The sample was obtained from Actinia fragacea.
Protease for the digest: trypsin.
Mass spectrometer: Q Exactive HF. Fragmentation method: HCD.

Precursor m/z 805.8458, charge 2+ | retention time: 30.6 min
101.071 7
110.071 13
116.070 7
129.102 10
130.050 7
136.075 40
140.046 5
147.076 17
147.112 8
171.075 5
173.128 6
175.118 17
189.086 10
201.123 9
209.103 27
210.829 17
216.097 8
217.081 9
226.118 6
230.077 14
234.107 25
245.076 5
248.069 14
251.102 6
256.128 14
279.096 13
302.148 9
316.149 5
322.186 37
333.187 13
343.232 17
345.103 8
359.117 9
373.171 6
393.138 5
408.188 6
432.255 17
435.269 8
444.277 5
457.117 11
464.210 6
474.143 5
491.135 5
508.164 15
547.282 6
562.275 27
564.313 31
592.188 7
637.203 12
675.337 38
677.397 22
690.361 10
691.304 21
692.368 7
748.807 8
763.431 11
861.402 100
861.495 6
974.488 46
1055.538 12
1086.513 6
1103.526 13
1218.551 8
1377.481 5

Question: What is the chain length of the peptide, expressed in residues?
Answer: 15 residues in total.

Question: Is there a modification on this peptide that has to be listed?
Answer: No, none.

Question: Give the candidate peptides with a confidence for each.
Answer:
1) YDNDELGEGADVSAR - 99%

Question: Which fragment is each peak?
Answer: y1 (175.118), y3 (333.187), y4 (432.255), y5 (547.282), y7 (675.337), y9 (861.402), y10 (974.488), y11 (1103.526), y12 (1218.551), b2 (279.096), b3 (393.138), b4 (508.164), b5 (637.203), y11-NH3 (1086.513), b4-NH3 (491.135), a2 (251.102), int(DND) (345.103), int(NDE) (359.117), int(ADVS) (373.171), int(DNDE) (474.143), Imm-Y (136.075)

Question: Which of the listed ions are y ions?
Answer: y1, y3, y4, y5, y7, y9, y10, y11 and y12.

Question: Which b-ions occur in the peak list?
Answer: b2, b3, b4 and b5.

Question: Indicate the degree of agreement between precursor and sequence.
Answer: Error in ppm: -5.3 (calculated m/z 805.8501).

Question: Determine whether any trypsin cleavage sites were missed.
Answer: No missed sites.